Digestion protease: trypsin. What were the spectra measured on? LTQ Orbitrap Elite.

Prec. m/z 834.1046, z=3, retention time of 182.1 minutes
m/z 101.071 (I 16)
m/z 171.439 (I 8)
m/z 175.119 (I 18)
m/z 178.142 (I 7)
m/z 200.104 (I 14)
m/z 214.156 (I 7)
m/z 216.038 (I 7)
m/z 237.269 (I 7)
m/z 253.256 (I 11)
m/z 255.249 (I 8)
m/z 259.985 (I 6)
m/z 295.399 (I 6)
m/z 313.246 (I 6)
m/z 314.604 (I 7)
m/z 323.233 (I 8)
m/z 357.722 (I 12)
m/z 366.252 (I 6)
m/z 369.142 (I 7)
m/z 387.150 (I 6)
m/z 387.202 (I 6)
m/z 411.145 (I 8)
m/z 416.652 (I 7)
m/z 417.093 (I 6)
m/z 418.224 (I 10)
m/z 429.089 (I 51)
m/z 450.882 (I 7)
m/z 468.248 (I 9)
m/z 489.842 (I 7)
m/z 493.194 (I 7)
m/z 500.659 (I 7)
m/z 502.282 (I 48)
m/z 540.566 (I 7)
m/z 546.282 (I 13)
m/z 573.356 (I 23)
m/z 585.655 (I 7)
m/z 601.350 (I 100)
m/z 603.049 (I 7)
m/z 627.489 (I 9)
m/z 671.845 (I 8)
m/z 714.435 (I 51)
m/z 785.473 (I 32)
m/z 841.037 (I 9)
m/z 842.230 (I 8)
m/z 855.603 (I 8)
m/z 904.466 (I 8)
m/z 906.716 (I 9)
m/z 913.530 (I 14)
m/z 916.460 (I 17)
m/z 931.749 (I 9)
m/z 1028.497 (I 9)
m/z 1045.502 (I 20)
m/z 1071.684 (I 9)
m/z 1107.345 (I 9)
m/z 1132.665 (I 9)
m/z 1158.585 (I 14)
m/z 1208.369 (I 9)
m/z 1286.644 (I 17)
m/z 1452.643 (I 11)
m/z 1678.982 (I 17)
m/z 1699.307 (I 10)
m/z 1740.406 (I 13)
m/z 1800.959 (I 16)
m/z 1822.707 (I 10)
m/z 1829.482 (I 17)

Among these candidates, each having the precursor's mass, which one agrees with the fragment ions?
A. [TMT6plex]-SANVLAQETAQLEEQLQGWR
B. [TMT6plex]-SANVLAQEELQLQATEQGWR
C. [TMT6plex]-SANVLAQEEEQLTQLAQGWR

Answer: A, [TMT6plex]-SANVLAQETAQLEEQLQGWR. Series b and y, matched ions: 12 for A, 8 for B and 8 for C.

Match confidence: 99%
Peak annotations: 101.071 is immonium Q, 175.119 is y1, 200.104 is int. AQ, 369.142 is int. EEQ-18, 387.150 is int. EEQ, 418.224 is y3, 502.282 is b3, 546.282 is y4, 573.356 is a4, 601.350 is b4, 714.435 is b5, 785.473 is b6, 913.530 is b7, 916.460 is y7, 1028.497 is y8-17, 1045.502 is y8, 1158.585 is y9, 1286.644 is y10